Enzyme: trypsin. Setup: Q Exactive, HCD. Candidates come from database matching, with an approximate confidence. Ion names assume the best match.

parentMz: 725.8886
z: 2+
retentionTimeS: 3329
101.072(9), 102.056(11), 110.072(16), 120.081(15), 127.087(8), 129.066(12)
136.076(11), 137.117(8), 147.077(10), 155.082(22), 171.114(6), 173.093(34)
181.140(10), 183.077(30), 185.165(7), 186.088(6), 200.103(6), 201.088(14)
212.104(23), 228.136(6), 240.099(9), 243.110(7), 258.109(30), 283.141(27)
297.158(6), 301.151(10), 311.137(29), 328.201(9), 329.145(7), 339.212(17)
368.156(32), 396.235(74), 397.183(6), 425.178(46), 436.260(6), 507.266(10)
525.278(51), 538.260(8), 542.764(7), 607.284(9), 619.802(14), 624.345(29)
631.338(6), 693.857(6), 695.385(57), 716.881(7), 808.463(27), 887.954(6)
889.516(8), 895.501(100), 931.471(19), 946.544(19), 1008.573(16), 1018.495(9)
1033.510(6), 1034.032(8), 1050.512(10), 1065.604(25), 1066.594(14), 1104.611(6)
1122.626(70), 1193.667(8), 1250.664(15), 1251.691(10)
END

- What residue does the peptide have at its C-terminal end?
  K, lysine.

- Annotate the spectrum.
  y3 (339.212); y4 (396.235); y5 (525.278); y6 (624.345); y7 (695.385); y8 (808.463); y9 (895.501); y10 (1008.573); y11 (1065.604); y12 (1122.626); y13 (1193.667); b2 (201.088); b3 (258.109); b4 (329.145); y1-H2O (137.117); y5-H2O (507.266); y12-H2O (1104.611); b2-H2O (183.077); b3-H2O (240.099); b4-H2O (311.137); b5-H2O (368.156); b6-H2O (425.178); b7-H2O (538.260); a1 (102.056); a2 (173.093); a4 (301.151); precursor-H2O++ (716.881); internal AG-CO (101.072); internal GP-CO (127.087); internal AG (129.066); internal GP (155.082); internal GL (171.114); internal GAG (186.088); internal AGA (200.103); internal GGL (228.136); internal GAGG (243.110)

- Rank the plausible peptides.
  EAGAGGLSIAVEGPSK[Label:13C(6)15N(2)]
Reliability: near certain

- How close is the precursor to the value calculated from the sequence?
  Calculated m/z 725.8850 implies an error of +4.9 ppm.

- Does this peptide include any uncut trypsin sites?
  It has none.

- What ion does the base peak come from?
  Identity of m/z 895.501: y9 - the last 9 residues (SIAVEGPSK), charge 1+.